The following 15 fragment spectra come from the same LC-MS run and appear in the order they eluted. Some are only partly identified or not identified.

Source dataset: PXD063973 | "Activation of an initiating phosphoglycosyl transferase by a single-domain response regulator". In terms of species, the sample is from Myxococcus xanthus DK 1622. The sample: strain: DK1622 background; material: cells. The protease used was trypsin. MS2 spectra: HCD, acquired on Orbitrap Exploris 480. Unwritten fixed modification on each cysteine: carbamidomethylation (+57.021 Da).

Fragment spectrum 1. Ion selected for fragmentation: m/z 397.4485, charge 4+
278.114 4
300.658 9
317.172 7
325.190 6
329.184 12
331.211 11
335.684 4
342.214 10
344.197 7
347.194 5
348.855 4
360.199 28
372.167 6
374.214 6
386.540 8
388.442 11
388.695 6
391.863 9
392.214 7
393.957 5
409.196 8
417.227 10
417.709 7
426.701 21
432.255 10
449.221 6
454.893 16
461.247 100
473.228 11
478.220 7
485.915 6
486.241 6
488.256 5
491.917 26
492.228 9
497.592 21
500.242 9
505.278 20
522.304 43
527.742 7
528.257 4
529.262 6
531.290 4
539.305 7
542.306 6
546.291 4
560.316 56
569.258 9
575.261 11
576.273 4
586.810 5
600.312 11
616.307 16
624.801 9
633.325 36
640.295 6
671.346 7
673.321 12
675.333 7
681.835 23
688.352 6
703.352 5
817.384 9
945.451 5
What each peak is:
- y3, 331.21
- y4, 432.26
- b4, 500.24
- b8++, 426.70
- b9++, 492.23
- b10++, 527.74
- b11-H2O++, 569.26
ID: LDRDTHGGMATTVGR
Assignment confidence: 90%
Matched intensity: 10%
Organism: Myxococcus xanthus
Neutral mass: 1585.765 Da
Probably mixed in: KVNYQVTNAR, 3+, precursor 398.22. Ions: b3 342.21, y3 360.20, y4 461.25, b4 505.28, y5 560.32

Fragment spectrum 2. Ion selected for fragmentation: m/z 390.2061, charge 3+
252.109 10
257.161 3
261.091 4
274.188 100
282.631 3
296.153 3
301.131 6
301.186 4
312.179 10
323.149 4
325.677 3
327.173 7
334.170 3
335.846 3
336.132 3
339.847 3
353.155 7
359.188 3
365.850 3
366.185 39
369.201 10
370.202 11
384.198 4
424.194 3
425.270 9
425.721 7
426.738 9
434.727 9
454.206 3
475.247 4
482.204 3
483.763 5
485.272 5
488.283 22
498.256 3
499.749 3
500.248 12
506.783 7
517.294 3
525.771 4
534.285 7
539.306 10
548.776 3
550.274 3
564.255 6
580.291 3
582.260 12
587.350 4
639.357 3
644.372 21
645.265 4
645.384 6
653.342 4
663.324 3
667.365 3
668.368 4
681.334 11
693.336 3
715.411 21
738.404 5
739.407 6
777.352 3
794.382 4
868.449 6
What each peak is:
- y2, 274.19
- y4, 488.28
- y5, 587.35
- y6, 644.37
- y7, 715.41
- y8++, 426.74
- y9++, 483.76
- y10++, 534.29
- b4, 454.21
- b6, 582.26
- b7, 681.33
- y2-NH3, 257.16
- y9-NH3++, 475.25
- y10-NH3++, 525.77
- b6-H2O, 564.26
- b6-H2O++, 282.63
- b7-H2O, 663.32
- a7, 653.34
- internal-NH, 252.11
- internal-NHA, 323.15
- internal-TNH, 353.16
- internal-TNHA, 424.19
ID: TTNHAGVVDVR
Assignment confidence: 99%
Matched intensity: 52%
Organism: Myxococcus xanthus
Neutral mass: 1167.596 Da
Probably mixed in: APMEAQGLHGR, 3+, precursor 389.53. Ions: y3 369.20, y5 539.31, y6 667.37, y7 738.40

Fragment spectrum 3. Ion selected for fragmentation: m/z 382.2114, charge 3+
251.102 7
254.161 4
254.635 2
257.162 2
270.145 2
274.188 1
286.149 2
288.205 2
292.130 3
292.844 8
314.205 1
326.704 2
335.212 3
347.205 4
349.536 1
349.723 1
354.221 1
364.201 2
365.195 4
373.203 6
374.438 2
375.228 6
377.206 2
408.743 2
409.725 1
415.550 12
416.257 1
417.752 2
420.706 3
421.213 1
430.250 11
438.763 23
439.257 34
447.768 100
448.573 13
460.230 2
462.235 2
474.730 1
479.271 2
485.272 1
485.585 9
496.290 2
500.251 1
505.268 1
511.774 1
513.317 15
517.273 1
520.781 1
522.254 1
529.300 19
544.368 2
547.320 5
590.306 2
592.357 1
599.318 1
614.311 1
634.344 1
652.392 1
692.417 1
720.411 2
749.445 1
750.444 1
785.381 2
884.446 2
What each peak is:
- y2, 288.21
- y3, 416.26
- y4, 513.32
- y4++, 257.16
- y5++, 335.21
- y7++, 447.77
- y8++, 529.30
- b2, 251.10
- y4-NH3, 496.29
- y5-NH3, 652.39
- y5-NH3++, 326.70
- y6-NH3, 749.45
- y6-NH3++, 375.23
- y7-NH3++, 439.26
- y8-NH3++, 520.78
- b5-H2O, 614.31
- b7-NH3++, 420.71
- internal-PR, 254.16
- internal-YQ, 292.13
- internal-QPRP, 479.27
- internal-PRPQL, 592.36
ID: SYQPRPQLR
Assignment confidence: 99%
Matched intensity: 59%
Organism: Myxococcus xanthus
Neutral mass: 1143.612 Da

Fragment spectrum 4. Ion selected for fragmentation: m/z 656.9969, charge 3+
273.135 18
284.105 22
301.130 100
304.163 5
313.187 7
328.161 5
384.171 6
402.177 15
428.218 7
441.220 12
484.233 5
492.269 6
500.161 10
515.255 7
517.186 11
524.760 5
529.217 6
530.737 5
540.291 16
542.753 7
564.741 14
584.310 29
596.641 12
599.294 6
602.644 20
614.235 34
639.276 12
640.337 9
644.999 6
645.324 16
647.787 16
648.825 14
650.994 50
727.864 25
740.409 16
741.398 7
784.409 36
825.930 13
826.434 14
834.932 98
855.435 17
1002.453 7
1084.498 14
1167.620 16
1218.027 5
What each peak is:
- y2, 304.16
- y3, 441.22
- y4, 540.29
- y6, 740.41
- y7, 855.44
- y7++, 428.22
- y8++, 492.27
- y10, 1167.62
- y10++, 584.31
- y11++, 648.83
- y13++, 727.86
- y14++, 784.41
- y15++, 834.93
- y16+++, 602.64
- b2, 301.13
- b3, 402.18
- b4, 515.26
- y15-H2O++, 825.93
- y15-NH3++, 826.43
- b3-H2O, 384.17
- b6-H2O++, 328.16
- a2, 273.14
- precursor-H2O+++, 650.99
- internal-PSK, 313.19
ID: YHTLGTEPSKDTVVHER
Assignment confidence: 99%
Matched intensity: 71%
Organism: Myxococcus xanthus
Neutral mass: 1967.969 Da

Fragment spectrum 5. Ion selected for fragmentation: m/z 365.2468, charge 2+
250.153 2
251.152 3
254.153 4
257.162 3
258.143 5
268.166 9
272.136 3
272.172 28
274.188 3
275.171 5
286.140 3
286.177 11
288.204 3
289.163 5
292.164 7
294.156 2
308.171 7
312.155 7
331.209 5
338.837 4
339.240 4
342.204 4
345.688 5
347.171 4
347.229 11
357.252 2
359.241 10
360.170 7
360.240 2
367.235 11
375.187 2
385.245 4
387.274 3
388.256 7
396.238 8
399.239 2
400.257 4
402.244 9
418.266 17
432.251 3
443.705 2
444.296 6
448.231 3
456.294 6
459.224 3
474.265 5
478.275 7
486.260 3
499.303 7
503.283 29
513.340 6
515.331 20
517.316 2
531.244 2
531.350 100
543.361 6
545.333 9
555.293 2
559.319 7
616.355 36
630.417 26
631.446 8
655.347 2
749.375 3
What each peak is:
- y3, 347.23
- y4, 418.27
- y5, 531.35
- y6, 630.42
- y4-H2O, 400.26
- y5-H2O, 513.34
- internal-LAT-H2O, 268.17
- internal-LAT, 286.18
- internal-VLAT, 385.25
ID: VVLATVK
Assignment confidence: 95%
Matched intensity: 35%
Organism: Myxococcus xanthus
Neutral mass: 728.479 Da

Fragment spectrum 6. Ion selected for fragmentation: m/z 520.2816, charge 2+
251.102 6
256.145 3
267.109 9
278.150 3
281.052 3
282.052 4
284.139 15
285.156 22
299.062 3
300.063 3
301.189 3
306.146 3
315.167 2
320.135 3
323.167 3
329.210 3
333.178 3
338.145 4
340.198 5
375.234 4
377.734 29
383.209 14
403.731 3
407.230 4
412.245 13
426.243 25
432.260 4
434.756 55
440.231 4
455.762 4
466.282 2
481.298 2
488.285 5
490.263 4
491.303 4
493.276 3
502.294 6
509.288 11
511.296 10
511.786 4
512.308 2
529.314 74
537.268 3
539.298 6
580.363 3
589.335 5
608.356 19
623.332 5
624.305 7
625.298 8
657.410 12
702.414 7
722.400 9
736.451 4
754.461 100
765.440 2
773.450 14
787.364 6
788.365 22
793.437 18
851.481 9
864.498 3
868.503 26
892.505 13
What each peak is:
- y3, 375.23
- y4, 490.26
- y5, 589.34
- y6, 702.41
- y7, 773.45
- y8++, 455.76
- b2, 267.11
- b3, 338.15
- y8-H2O, 892.51
- b3-H2O, 320.14
ID: EHALVDLSR
Assignment confidence: 90%
Matched intensity: 10%
Organism: Myxococcus xanthus
Neutral mass: 1038.549 Da
Probably mixed in: GLNPKPWVK, 2+, precursor 519.81. Ions: b3 285.16, y3 432.26, y4 529.31, y5 657.41, y6 754.46, b7 793.44, y7 868.50

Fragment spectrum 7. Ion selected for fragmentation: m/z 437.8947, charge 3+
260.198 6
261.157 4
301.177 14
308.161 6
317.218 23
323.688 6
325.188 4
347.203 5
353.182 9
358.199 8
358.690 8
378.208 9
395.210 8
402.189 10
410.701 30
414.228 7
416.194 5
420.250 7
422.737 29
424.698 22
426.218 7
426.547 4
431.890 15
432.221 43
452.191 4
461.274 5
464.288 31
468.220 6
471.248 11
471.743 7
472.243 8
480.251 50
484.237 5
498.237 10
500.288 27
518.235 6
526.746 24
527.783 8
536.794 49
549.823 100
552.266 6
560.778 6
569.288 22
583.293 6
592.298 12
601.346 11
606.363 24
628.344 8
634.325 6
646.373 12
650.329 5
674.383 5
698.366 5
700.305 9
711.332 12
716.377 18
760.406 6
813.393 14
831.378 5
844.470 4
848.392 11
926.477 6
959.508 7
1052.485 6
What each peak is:
- y2, 260.20
- y3, 317.22
- y4, 464.29
- y5, 601.35
- y5++, 301.18
- y6, 716.38
- y6++, 358.69
- y7, 844.47
- y7++, 422.74
- y8, 959.51
- y8++, 480.25
- y9++, 536.79
- y9+++, 358.20
- b3, 353.18
- b6, 711.33
- b7, 848.39
- b7++, 424.70
- b8++, 498.24
- b9, 1052.49
- b9++, 526.75
- b10++, 583.29
- y6-H2O, 698.37
- y7-NH3++, 414.23
- y8-H2O++, 471.25
- y8-NH3++, 471.74
- y9-H2O++, 527.78
- b9-NH3++, 518.24
- a3, 325.19
- precursor-H2O+++, 431.89
- precursor-NH3+++, 432.22
- internal-LDKD, 472.24
ID: (-17.03)-QQLDKDHFGIK
Assignment confidence: 99%
Matched intensity: 54%
Neutral mass: 1310.662 Da

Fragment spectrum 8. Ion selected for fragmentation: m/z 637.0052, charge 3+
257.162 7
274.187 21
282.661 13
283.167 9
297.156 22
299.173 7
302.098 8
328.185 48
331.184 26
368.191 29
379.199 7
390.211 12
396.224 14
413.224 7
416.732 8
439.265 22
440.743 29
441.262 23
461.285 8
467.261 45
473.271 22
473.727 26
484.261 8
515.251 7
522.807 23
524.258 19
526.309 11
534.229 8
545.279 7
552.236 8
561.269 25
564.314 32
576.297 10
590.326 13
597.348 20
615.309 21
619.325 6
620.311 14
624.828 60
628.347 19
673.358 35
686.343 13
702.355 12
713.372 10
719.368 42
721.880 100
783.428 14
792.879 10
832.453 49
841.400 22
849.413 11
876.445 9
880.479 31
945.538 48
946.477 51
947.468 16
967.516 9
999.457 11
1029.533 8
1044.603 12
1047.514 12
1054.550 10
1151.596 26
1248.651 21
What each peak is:
- y3, 413.22
- y4, 526.31
- y5, 597.35
- y5++, 299.17
- y6, 783.43
- y7, 880.48
- y7++, 440.74
- y8, 967.52
- y8++, 484.26
- y9, 1054.55
- y10, 1151.60
- y10++, 576.30
- y11, 1248.65
- y11++, 624.83
- y12++, 673.36
- y13++, 721.88
- b4, 368.19
- b5, 467.26
- b6, 564.31
- b11, 1029.53
- y13-NH3++, 713.37
- a5, 439.27
- internal-PAQ, 297.16
- internal-PPPS, 379.20
- internal-PAQV, 396.22
ID: APAQVPPPPSSPWALHTR
Assignment confidence: 99%
Matched intensity: 45%
Organism: Myxococcus xanthus
Neutral mass: 1907.994 Da
Probably mixed in: DLVLLEETKGR, 2+, precursor 636.86. Ions: b3 328.19, y4 461.29, y5 590.33, y6 719.37, y7 832.45, y8 945.54, y9 1044.60

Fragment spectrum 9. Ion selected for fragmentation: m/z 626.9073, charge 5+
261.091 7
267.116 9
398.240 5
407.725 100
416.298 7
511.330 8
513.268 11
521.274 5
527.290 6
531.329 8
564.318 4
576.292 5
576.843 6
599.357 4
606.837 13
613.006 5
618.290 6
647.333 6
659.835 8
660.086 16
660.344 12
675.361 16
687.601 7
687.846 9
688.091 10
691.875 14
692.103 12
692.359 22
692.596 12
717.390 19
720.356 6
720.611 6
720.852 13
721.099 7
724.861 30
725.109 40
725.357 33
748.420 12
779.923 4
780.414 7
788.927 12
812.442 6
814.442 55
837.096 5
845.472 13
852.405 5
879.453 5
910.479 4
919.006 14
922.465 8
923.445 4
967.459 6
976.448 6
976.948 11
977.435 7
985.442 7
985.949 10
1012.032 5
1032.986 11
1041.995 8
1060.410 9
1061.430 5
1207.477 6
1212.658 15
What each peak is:
- y3, 416.30
- y4, 531.33
- y6, 717.39
- y7, 814.44
- y7++, 407.73
- y11, 1212.66
- y11++, 606.84
- y12++, 675.36
- y14++, 788.93
- y15++, 845.47
- y16++, 919.01
- y16+++, 613.01
- y18++, 1012.03
- y24+++, 879.45
- y25+++, 922.47
- y14-H2O++, 779.92
- y14-NH3++, 780.41
- y16-NH3++, 910.48
- internal-ME, 261.09
ID: AYMEGAHYANGEFIQVHPTSIPGEDKLR
Assignment confidence: 90%
Matched intensity: 41%
Organism: Myxococcus xanthus
Neutral mass: 3129.500 Da

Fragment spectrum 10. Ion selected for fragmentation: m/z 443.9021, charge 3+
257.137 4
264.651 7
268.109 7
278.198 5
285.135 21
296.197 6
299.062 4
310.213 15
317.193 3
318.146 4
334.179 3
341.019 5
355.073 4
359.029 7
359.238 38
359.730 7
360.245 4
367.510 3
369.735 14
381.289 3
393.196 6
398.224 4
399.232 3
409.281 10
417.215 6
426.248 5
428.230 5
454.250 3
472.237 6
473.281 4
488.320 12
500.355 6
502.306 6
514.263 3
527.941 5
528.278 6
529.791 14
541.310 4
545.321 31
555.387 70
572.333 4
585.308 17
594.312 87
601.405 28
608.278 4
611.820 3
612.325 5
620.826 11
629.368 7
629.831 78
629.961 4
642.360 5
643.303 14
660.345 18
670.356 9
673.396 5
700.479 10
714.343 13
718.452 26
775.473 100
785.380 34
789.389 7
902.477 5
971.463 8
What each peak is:
- y3, 359.24
- y4, 545.32
- y5, 660.35
- y6, 789.39
- y7, 902.48
- y8++, 529.79
- y9++, 594.31
- y10++, 629.83
- b4, 428.23
- b5, 541.31
- b6, 670.36
- b7, 785.38
- b7++, 393.20
- b8, 971.46
- y4-NH3++, 264.65
- y9-H2O++, 585.31
- y10-H2O++, 620.83
- a6, 642.36
- internal-RLED, 514.26
- internal-ERLE, 528.28
ID: AAERLEDWLAR
Assignment confidence: 99%
Matched intensity: 45%
Organism: Myxococcus xanthus
Neutral mass: 1328.684 Da

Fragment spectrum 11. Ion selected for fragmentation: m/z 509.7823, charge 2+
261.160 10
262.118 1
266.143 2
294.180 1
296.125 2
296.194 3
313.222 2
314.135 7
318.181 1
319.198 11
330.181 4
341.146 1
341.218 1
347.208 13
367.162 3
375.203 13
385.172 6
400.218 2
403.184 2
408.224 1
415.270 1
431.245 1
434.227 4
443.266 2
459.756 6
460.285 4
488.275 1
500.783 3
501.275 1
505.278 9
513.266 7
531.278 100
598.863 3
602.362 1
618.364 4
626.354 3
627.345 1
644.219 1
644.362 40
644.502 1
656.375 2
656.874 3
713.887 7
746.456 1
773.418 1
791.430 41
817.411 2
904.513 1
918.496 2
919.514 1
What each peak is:
- y3, 319.20
- y4, 434.23
- y5, 531.28
- y5++, 266.14
- y6, 644.36
- y7, 791.43
- y8, 904.51
- b4, 375.20
- y5-H2O, 513.27
- y6-H2O, 626.35
- y7-H2O, 773.42
- a4, 347.21
- internal-LF, 261.16
- internal-PDT-H2O, 296.13
- internal-PDT, 314.14
- internal-GLF, 318.18
- internal-PDTA, 385.17
ID: GGLFIPDTAK
Assignment confidence: 99%
Matched intensity: 76%
Organism: Myxococcus xanthus
Neutral mass: 1017.550 Da

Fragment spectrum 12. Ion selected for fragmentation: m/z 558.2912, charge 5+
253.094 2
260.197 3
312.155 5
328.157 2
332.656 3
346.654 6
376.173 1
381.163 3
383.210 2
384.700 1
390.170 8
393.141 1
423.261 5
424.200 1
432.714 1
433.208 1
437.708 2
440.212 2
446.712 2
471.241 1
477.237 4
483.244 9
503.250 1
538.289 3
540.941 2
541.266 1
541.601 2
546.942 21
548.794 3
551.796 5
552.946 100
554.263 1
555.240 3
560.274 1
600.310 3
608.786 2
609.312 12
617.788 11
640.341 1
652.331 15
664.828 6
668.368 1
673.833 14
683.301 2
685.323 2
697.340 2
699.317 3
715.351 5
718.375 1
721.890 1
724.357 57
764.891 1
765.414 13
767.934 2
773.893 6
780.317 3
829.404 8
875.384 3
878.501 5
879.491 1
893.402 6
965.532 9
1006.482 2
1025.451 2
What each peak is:
- y2, 260.20
- y13++, 767.93
ID: TEMLKSEETGFSLDKQNPELHLIK
Assignment confidence: 60%
Competing matches: other (40%)
Neutral mass: 2786.420 Da
Probably mixed in: QVTEDHSLLNDYLK, 3+, precursor 558.95. Ions: y3 423.26, y4 538.29, y5 652.33, y6 765.41, y7 878.50, y8 965.53

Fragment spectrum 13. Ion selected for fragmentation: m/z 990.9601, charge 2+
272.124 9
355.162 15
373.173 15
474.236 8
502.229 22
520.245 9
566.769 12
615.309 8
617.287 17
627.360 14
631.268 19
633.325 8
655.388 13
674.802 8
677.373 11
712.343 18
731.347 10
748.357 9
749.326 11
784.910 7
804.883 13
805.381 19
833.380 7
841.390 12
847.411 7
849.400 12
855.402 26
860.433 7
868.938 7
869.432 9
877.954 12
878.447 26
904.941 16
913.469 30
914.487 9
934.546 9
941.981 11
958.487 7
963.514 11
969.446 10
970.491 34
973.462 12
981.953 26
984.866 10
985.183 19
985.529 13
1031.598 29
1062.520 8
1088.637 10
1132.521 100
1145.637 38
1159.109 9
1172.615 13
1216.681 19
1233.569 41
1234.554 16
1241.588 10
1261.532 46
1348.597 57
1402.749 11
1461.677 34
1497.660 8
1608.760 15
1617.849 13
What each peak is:
- y6, 712.34
- y7, 841.39
- y10, 1132.52
- y10++, 566.77
- y11, 1233.57
- y11++, 617.29
- y12, 1348.60
- y12++, 674.80
- y13, 1461.68
- y13++, 731.35
- y14, 1608.76
- y14++, 804.88
- y15++, 855.40
- y16++, 904.94
- b3, 272.12
- b4, 373.17
- b5, 520.25
- b6, 633.33
- b7, 748.36
- b8, 849.40
- b4-H2O, 355.16
- b5-H2O, 502.23
- b6-H2O, 615.31
- precursor-H2O++, 981.95
- y14++ isotope, 805.38
ID: GDVTFLDTPGHEAFTSMR
Assignment confidence: 99%
Matched intensity: 49%
Organism: Myxococcus xanthus
Neutral mass: 1979.906 Da

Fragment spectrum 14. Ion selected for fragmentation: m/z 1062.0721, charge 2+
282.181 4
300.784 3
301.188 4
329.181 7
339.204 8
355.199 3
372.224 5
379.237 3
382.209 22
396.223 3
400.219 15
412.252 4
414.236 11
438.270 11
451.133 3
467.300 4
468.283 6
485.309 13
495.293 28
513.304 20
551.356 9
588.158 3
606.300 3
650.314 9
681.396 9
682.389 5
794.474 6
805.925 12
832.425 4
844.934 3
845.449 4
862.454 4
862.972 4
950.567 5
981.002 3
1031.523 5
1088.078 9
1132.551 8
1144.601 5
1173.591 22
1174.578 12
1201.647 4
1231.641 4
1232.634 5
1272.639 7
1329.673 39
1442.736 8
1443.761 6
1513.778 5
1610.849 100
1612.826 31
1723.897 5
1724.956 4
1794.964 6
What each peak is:
- y11, 1173.59
- y12, 1272.64
- y13, 1329.67
- y14, 1442.74
- y15, 1513.78
- y16, 1610.85
- y16++, 805.93
- y17, 1723.90
- y17++, 862.45
- y18, 1794.96
- b4, 329.18
- b5, 400.22
- b6, 513.30
- b8, 681.40
- b9, 794.47
- b11, 950.57
- b5-H2O, 382.21
- b6-H2O, 495.29
- a4, 301.19
- a5, 372.22
- a6, 485.31
- internal-ALP, 282.18
- internal-PAIG, 339.20
- internal-PAIGV, 438.27
- internal-PAIGVL, 551.36
ID: TAGVALPAIGVLPMGTGNAWAR
Assignment confidence: 90%
Matched intensity: 69%
Organism: Myxococcus xanthus
Neutral mass: 2122.130 Da

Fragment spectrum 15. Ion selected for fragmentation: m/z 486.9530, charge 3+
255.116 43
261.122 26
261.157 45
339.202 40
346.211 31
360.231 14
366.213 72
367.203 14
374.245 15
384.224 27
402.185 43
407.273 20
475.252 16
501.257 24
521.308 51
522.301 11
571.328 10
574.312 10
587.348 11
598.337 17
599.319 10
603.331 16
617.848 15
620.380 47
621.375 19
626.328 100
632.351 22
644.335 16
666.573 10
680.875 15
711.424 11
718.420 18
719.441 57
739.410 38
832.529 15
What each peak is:
- y2, 261.16
- y3, 374.25
- y4, 521.31
- y5, 620.38
- y6, 719.44
- y6++, 360.23
- y7, 832.53
- b4, 367.20
- a4, 339.20
ID: (-17.03)-QVGVPYIVVFLNK
Assignment confidence: 90%
Matched intensity: 31%
Neutral mass: 1457.837 Da